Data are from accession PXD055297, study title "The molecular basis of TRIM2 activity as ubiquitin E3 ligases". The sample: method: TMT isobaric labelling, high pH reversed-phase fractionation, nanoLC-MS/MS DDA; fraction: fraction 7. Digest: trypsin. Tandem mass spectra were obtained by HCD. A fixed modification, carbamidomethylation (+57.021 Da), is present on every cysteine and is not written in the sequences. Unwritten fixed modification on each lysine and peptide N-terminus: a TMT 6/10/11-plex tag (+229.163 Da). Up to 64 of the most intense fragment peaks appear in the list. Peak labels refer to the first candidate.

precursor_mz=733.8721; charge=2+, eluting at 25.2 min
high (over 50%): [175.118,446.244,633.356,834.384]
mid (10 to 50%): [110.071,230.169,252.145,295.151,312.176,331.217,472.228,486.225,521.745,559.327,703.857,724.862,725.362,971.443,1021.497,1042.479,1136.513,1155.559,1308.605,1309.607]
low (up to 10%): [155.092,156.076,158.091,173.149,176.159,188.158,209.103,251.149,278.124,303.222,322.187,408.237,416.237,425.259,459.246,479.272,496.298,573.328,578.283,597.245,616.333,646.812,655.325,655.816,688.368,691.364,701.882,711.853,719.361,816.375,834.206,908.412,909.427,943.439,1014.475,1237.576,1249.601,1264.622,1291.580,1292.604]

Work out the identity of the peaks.
ion	m/z
imm. H	110.07
y(1)-NH3	158.09
y(1)	175.12
int(HA)	209.10
tag ion	230.17
int(LH)	251.15
y(2)-NH3	295.15
a(1)	303.22
y(2)	312.18
int(HAL)	322.19
b(1)	331.22
y(3)-NH3	408.24
y(3)	425.26
b(2)	446.24
int(HALH)	459.25
y(4)-NH3	479.27
b(6)++	486.23
y(4)	496.30
b(7)++	521.75
b(3)	559.33
b(8)++	578.28
y(5)-NH3	616.33
y(5)	633.36
b(9)++	646.81
a(4)	691.36
b(4)	719.36
precursor-H2O++	724.86
precursor-NH3++	725.36
b(5)-H2O	816.38
b(5)	834.38
y(7)	908.41
b(6)	971.44
y(8)	1021.50
b(7)	1042.48
y(9)	1136.51
b(8)	1155.56

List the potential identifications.
* TDLCDHALHR	99%

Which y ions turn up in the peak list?
y1, y2, y3, y4, y5, y7, y8 and y9.

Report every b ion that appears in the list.
b1, b2, b3, b4, b5, b6, b7, b8 and b9.

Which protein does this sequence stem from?
Protein canopy homolog 2 (Cnpy2, Q9QXT0, Mus musculus), residues 168 to 177.

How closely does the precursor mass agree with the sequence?
We calculate m/z 733.8722, so the error is -0.2 ppm.